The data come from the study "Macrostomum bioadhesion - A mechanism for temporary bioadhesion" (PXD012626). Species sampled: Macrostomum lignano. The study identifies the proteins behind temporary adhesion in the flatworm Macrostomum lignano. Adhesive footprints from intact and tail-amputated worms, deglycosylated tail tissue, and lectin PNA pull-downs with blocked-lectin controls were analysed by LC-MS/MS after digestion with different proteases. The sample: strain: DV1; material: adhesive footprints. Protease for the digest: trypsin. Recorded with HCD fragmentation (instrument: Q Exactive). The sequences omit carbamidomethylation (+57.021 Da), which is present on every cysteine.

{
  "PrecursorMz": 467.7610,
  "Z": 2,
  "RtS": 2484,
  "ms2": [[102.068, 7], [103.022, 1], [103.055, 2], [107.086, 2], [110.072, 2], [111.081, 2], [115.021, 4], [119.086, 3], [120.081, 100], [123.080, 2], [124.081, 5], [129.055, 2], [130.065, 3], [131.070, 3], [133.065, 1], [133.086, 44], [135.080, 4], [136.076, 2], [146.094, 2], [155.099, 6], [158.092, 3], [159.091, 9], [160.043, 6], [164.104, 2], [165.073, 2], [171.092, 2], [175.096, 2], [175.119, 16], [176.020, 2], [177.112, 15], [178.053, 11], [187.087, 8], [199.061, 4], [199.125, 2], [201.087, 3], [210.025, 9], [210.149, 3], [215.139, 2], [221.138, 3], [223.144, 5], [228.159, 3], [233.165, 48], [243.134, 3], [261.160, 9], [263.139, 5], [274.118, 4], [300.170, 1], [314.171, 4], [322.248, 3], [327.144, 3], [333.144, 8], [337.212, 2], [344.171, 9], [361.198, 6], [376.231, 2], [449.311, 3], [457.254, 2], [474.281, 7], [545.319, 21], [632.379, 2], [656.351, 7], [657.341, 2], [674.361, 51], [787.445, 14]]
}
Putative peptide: FLEALWR (confidence 99%)
Chemical formula: C46H67N11O10 | Theoretical neutral mass: 933.5072 Da | Mass error: +0.2 ppm | Matched intensity: 61% | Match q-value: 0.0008 | Precursor neutral mass: 933.507 Da
Peaks accounted for:
m/z 120.081: imm. F
m/z 158.092: y1-NH3
m/z 159.091: imm. W
m/z 175.119: y1
m/z 201.087: internal EA
m/z 215.139: internal LE-CO
m/z 233.165: a2
m/z 243.134: internal LE
m/z 261.160: b2
m/z 300.170: internal LW
m/z 314.171: internal LEA
m/z 344.171: y2-NH3
m/z 361.198: y2
m/z 457.254: y3-NH3
m/z 474.281: y3
m/z 545.319: y4
m/z 656.351: y5-H2O
m/z 657.341: y5-NH3
m/z 674.361: y5
m/z 787.445: y6